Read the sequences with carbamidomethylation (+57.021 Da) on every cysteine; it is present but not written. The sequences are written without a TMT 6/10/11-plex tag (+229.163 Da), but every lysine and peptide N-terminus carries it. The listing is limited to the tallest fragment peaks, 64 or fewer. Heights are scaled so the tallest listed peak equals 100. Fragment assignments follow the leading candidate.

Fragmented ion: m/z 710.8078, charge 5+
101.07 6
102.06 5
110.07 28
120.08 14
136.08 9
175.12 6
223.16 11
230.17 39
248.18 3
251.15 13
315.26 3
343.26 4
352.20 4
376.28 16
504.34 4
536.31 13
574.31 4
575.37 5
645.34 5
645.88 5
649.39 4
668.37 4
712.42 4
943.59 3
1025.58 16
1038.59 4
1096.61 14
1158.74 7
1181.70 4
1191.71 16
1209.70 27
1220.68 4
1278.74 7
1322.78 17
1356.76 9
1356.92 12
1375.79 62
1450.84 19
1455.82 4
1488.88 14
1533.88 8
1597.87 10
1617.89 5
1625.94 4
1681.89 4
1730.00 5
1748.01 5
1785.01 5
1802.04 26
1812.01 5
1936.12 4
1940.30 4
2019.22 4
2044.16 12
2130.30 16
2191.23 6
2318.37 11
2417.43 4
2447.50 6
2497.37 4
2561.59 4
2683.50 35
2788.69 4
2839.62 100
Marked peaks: 175.12 -> y_1; 1191.71 -> y_8; 1278.74 -> y_9; 1375.79 -> y_10; 1488.88 -> y_11; 1625.94 -> y_12; 1025.58 -> b_7; 1096.61 -> b_8; 1209.70 -> b_9; 1322.78 -> b_10; 1450.84 -> b_11; 1597.87 -> b_12; 1812.01 -> b_14; 1936.12 -> y_15-NH3; 1533.88 -> b_12-CH4SO; 1748.01 -> b_14-CH4SO; 1181.70 -> a_9; 352.20 -> TIH internal; 649.39 -> QKY internal; 101.07 -> Imm-Q; 110.07 -> Imm-H; 136.08 -> Imm-Y; 230.17 -> cleaved tag
Peptide call: RWLPAGDALLQM[Oxidation]ITIHLPSPVTAQKYR (prob. 99%)
Modified residues: oxidation on M12
Elemental formula: C157[13C]8H267N41[15N]2O41S
Calculated monoisotopic mass: 3549.0059 Da
Precursor error: -0.9 ppm
Backbone bonds with an ion: 13 of 26
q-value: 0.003
Measured neutral mass: 3549.003 Da
Order taken from the database: R1-D7, I13-T14, P20-Y26

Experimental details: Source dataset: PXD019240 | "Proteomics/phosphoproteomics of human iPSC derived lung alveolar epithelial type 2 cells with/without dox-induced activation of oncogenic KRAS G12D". Sample organism: Homo sapiens. Sample details: strain: iPSC line with NKX2-1 GFP and SFTPC tdTomato reporters; material: iPSC-derived alveolar epithelial type 2 cells; genotype: doxycycline-inducible KRAS G12D in AAVS1; extract: whole proteome; tmt mix: doxycycline vs vehicle. The digesting enzyme was trypsin. MS instrument: Q Exactive HF-X. Fragments with a clear isotope pattern were recalculated as singly charged ions.